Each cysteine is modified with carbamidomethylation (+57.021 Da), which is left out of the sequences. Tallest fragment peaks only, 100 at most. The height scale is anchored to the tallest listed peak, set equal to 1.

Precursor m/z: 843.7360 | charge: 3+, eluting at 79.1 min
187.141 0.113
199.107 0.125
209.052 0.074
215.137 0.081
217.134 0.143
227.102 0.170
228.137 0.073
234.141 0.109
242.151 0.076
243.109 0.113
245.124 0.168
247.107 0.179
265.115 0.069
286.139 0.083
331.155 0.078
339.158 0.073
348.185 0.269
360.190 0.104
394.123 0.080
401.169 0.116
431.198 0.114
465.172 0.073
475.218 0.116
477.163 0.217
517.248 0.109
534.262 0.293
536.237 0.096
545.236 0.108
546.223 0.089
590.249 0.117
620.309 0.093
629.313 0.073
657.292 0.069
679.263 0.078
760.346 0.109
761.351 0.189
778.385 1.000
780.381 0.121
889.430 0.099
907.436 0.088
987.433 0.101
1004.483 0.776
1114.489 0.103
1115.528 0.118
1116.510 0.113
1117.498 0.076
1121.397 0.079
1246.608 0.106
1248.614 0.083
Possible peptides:
1. AVDDYTLQYTLNQPEPFWNSK: high, 90%
Formula: C116H165N27O37 | Mass error: +0.1 ppm | Share of listed intensity explained: 65% | Residues whose order the peaks leave open: A1-D3, Y5-L11, N12-Q13, P16-F17, S20-K21
Peak identities: internal TL-CO (187.141), internal PE-CO (199.107), internal TL (215.137), internal PE (227.102), y2 (234.141), internal LQ (242.151), internal NQ (243.109), internal YT-H2O (247.107), internal YT (265.115), b3 (286.139), y3-NH3 (331.155), y3 (348.185), internal DDY (394.123), b4 (401.169), y4-NH3 (517.248), y4 (534.262), b5-H2O (546.223), b7-H2O (760.346), y6-NH3 (761.351), y6 (778.385), y7-H2O (889.430), y7 (907.436), y8 (1004.483), y9-NH3 (1115.528), y10 (1246.608)

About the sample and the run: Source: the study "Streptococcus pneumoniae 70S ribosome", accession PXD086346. The biological source of the sample is Streptococcus pneumoniae TIGR4. The study checks for ribosomal protein bL27 and its N-terminal processing in purified 70S ribosomes of Streptococcus pneumoniae. Ribosomes from wild-type TIGR4 are compared with those from a TIGR4 mutant lacking the Prp protease, one run each. Conditions of this sample: strain: TIGR4; material: purified 70S ribosome; genotype: wild type; extract: in-gel trypsin digest, three gel slices. enzyme=trypsin. The mass spectrometer was Q Exactive HF.